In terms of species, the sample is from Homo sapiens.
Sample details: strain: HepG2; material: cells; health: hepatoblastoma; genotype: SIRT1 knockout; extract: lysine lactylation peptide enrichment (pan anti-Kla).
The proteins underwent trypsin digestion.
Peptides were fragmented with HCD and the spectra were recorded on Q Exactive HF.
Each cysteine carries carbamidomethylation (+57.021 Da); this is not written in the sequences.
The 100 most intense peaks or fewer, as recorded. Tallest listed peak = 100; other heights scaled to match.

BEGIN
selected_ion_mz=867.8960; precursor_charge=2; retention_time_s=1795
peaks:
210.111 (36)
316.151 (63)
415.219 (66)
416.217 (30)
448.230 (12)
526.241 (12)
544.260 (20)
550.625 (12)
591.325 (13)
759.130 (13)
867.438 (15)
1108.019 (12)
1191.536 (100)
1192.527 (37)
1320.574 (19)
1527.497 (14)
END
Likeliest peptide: K[Lactyl]DVEPSCSGSSLGPDK (about even)
Measured neutral mass: 1733.777 Da
Annotated peaks: 1191.54 y12 | 415.22 b3 | 316.15 b2 | 416.22 y4 | 544.26 b4 | 1320.57 y13